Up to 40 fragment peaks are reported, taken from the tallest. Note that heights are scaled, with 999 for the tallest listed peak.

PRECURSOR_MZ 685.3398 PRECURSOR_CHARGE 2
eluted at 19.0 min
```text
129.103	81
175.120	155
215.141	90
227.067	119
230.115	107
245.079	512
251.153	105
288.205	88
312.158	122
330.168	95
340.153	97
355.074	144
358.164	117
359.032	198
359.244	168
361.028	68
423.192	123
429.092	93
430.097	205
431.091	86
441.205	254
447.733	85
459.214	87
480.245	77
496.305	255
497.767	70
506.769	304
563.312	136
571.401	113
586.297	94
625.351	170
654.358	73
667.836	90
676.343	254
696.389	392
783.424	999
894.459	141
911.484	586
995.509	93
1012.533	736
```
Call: EDITQSAQ[Deamidated]HALR [99%]
Modifications: deamidation on Q8
Molecular formula: C56H92N18O22
Calculated mass: 1368.6634 Da
Share of listed intensity explained: 78%
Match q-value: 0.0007
Protein's organism: Homo sapiens
Observed mass: 1368.665 Da
Order not shown by the fragments: E1-D2
Peak identities:
```text
129.103	81 [unknown]
175.120	155 [y1+]
215.141	90 [internal IT]
227.067	119 [b2-H2O+]
230.115	107 [internal TQ]
245.079	512 [b2+]
251.153	105 [unknown]
288.205	88 [y2+]
312.158	122 [unknown]
330.168	95 [a3+]
340.153	97 [b3-H2O+]
355.074	144 [unknown]
358.164	117 [b3+]
359.032	198 [unknown]
359.244	168 [y3+]
361.028	68 [unknown]
423.192	123 [unknown]
429.092	93 [unknown]
430.097	205 [unknown]
431.091	86 [unknown]
441.205	254 [b4-H2O+]
447.733	85 [y8-NH3++]
459.214	87 [b4+]
480.245	77 [unknown]
496.305	255 [y4+]
497.767	70 [y9-H2O++]
506.769	304 [y9++]
563.312	136 [y10++]
571.401	113 [unknown]
586.297	94 [unknown]
625.351	170 [y5+]
654.358	73 [unknown]
667.836	90 [unknown]
676.343	254 [precursor-H2O++]
696.389	392 [y6+]
783.424	999 [y7+]
894.459	141 [y8-NH3+]
911.484	586 [y8+]
995.509	93 [y9-NH3+]
1012.533	736 [y9+]
```

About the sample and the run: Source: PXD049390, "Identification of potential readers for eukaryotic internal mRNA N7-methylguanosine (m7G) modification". Material from Homo sapiens was analysed. Sample details: strain: HepG2; material: cell lysate; extract: biotinylated RNA probe streptavidin pull-down; fraction: gel band 03. Proteins were proteolysed with trypsin. The instrument in this experiment was Orbitrap Fusion Lumos.